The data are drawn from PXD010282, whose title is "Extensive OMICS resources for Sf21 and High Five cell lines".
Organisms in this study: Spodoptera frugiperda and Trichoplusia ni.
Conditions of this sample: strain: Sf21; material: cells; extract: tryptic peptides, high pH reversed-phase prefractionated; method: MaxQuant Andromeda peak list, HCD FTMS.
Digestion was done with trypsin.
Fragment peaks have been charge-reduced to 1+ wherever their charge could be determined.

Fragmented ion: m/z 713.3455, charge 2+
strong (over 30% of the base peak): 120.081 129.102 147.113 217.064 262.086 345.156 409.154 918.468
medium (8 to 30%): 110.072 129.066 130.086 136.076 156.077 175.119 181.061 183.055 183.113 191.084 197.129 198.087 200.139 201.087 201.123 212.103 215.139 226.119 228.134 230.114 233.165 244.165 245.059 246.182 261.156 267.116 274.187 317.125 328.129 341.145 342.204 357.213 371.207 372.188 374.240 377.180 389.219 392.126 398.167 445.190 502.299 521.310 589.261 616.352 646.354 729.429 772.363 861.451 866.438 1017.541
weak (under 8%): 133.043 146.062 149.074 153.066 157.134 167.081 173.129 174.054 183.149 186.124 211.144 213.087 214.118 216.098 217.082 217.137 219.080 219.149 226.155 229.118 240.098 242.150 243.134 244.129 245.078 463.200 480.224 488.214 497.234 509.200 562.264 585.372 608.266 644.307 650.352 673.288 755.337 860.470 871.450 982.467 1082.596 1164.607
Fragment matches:
147.113 → y1 +K
246.182 → y2 +V
374.240 → y3 +Q
521.310 → y4 +F
650.352 → y5 +E
861.451 → y7 +PN
918.468 → y8 +G
1017.541 → y9 +V
1164.607 → y10 +F
262.086 → b2 +M(ox)N
409.154 → b3 +F
129.102 → y1-H2O
130.086 → y1-NH3
357.213 → y3-NH3
198.087 → b2-CH4SO
245.059 → b2-NH3
345.156 → b3-CH4SO
392.126 → b3-NH3
341.145 → int(PNE)
398.167 → int(GPNE)
488.214 → int(PNEF)
120.081 → immonium F
Proposed sequence: M(ox)NFVGPNEFQVK
How sure: 0.99
Mods: oxidation on M1
Elemental formula: C64H96N16O19S
Precursor error: +0.4 ppm
Bond coverage: 9 of 11
Precursor neutral mass: 1424.676 Da
Order taken from the database: M1-N2, P6-N7